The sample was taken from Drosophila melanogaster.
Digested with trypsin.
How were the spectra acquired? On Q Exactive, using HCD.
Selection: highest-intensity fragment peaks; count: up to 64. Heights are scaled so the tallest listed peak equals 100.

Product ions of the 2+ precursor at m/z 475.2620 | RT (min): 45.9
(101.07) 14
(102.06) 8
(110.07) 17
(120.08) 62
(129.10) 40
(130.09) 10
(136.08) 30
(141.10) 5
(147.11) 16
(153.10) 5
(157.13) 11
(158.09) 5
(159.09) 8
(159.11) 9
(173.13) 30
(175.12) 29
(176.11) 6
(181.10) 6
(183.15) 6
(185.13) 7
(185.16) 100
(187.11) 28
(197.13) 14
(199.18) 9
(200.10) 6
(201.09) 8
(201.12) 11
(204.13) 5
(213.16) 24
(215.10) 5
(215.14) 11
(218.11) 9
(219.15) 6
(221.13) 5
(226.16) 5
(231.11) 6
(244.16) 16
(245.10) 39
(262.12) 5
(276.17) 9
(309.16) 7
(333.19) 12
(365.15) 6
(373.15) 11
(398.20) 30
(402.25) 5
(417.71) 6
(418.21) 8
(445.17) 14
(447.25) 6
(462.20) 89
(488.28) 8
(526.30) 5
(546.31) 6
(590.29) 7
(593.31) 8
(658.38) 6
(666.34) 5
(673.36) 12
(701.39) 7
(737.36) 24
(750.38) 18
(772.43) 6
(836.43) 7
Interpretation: IVFKPM[Oxidation]QA (confident, 98%)
Elemental formula: C44H72N10O11S
Mass error: -0.9 ppm
Bonds covered: 6 of 7
Measured neutral mass: 948.509 Da
Specificity: one end was not made by the enzyme
Residues whose order the peaks leave open: Q7-A8
Fragment assignments: Imm-Q = 101.07; Imm-F = 120.08; a2+ = 185.16; y2-H2O+ = 200.10; y2-NH3+ = 201.09; b2+ = 213.16; y2+ = 218.11; y3+ = 365.15; internal PM[Oxidation]Q = 373.15; y4-CH4SO+ = 398.20; y4-NH3+ = 445.17; y4+ = 462.20; y5-CH4SO+ = 526.30; y5+ = 590.29; y6-CH4SO+ = 673.36; y6+ = 737.36; y7-CH4SO+ = 772.43; y7+ = 836.43